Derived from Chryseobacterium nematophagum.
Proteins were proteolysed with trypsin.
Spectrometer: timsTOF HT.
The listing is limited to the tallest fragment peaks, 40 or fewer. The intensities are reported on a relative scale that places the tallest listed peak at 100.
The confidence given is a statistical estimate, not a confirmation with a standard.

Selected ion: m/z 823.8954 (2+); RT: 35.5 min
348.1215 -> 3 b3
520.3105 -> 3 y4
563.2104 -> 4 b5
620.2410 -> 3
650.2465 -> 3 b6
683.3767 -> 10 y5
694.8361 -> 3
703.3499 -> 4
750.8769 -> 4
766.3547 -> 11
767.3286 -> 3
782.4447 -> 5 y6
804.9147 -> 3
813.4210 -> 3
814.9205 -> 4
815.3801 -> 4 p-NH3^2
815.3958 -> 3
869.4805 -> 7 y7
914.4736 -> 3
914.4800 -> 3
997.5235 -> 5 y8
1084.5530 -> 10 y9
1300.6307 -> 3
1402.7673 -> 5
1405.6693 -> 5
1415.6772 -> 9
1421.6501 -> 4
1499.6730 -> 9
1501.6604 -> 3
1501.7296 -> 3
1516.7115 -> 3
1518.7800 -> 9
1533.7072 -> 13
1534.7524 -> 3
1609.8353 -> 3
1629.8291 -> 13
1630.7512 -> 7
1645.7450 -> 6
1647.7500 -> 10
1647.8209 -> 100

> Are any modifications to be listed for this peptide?
The answer is no.

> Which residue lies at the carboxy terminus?
K, that is, lysine.

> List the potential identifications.
1. TMDSQSQSVYYLPK | 0.99

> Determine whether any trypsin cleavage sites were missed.
Zero missed sites.

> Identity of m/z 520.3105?
That's y4 at m/z 520.3105, in other words the last 4 residues (YLPK), charge 1+.

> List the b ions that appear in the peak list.
b3, b5 and b6.

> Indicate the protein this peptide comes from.
Thiol-activated cytolysin (D1632_04095, A0A3M7LHV7), residues 411 to 424.